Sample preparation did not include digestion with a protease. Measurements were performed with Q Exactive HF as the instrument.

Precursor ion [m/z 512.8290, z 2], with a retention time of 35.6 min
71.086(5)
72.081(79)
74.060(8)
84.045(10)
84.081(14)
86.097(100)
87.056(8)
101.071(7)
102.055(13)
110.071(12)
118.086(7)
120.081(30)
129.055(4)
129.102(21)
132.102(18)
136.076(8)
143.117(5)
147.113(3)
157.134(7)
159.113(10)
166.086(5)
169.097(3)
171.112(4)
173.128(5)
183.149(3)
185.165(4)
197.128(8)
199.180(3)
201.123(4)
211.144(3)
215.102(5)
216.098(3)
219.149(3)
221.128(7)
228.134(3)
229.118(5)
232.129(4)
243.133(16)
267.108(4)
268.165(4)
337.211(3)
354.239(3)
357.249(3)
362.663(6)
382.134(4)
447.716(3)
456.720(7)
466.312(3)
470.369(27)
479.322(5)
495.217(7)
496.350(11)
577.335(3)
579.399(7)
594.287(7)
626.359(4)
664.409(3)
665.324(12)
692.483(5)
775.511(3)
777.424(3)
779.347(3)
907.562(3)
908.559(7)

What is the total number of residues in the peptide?
Its length is 9 residues.

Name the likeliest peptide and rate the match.
IPRVILTNV
Confidence in the match: confident, 99%

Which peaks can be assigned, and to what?
y1 at 118.086; y2 at 232.129; b2 at 211.144; b4 at 466.312; b5 at 579.399; b6 at 692.483; b8 at 907.562; y2-NH3 at 215.102; b7-H2O at 775.511; a2 at 183.149; Imm-V at 72.081; Imm-T at 74.060; Imm-L/I at 86.097; Imm-N at 87.056

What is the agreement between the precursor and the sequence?
Error in ppm: -0.6 (calculated m/z 512.8293).

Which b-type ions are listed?
b2, b4, b5, b6 and b8.